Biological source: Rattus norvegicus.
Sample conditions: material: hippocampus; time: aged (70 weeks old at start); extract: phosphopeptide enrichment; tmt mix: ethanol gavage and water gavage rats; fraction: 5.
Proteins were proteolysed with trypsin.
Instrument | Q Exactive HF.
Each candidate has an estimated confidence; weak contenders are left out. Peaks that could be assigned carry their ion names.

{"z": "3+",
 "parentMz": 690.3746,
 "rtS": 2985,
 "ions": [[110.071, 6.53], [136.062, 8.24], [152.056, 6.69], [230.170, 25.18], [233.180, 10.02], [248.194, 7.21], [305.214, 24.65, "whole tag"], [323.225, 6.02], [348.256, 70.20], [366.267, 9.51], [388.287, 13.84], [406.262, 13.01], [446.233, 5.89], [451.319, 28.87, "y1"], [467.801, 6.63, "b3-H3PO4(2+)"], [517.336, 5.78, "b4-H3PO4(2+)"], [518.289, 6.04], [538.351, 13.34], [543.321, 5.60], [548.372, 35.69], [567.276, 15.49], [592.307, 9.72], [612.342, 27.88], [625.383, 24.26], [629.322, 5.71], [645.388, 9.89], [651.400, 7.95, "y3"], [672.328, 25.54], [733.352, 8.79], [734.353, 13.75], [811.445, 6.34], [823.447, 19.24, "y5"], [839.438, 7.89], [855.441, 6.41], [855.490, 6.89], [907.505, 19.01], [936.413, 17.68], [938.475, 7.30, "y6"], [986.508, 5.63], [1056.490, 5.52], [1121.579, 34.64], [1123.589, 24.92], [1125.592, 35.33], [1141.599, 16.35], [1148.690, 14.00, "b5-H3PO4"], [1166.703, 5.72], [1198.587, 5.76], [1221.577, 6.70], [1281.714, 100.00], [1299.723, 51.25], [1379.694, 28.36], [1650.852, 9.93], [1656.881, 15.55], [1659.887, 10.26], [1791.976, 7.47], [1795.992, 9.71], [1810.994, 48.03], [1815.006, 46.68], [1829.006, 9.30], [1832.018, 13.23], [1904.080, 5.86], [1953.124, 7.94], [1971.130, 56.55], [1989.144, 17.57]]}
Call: (+304.21)-QK(+304.21)S(+79.97)VDGDEAK(+304.21)
Certainty: 0.90
Molecular formula: C67[13C]21H149N16[15N]6O31P
Theoretical neutral mass: 2068.1023 Da
Matched intensity: 10%
Bond coverage: 4 of 9
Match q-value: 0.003
From protein: Synaptotagmin-6 (Syt6, Q62746)
Location: 215-224
Order not shown by the fragments: Q1-V4, G6-D7, E8-A9